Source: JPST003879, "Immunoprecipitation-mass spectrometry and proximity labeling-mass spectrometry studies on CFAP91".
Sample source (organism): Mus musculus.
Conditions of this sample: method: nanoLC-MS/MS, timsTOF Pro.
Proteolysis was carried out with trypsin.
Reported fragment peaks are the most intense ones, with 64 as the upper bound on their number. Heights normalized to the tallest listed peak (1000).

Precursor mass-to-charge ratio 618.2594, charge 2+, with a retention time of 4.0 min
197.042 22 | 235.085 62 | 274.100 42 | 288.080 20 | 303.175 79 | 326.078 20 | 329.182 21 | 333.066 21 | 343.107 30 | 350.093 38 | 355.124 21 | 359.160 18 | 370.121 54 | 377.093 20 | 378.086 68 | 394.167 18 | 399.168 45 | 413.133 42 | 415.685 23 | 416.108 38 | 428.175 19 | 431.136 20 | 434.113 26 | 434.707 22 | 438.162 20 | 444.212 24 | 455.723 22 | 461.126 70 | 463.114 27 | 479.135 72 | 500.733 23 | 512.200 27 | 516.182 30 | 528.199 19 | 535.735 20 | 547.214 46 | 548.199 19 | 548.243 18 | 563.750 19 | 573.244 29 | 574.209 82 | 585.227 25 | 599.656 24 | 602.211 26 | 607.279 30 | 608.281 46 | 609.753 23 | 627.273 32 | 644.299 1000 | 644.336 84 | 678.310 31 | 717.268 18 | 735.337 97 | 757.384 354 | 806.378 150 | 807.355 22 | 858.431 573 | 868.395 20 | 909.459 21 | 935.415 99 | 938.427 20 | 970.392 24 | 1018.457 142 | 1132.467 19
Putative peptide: [Carbamidomethyl]-C[Carbamidomethyl]C[Carbamidomethyl]TLPEDQR
Estimated probability: 0.90
Other possibilities: none
Calculated monoisotopic mass: 1234.5071 Da; Share of listed intensity explained: 60%; Backbone bonds with an ion: 5 of 8; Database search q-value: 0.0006; Observed mass: 1234.504 Da; Order taken from the database: P5-D7, Q8-R9
Marked peaks:
303.175 → y2
350.093 → a2
378.086 → b2
461.126 → b3-H2O
479.135 → b3
500.733 → y8-H2O++
574.209 → b4-H2O
609.753 → p-NH3++
627.273 → y5-NH3
644.299 → y5
757.384 → y6
858.431 → y7
1018.457 → y8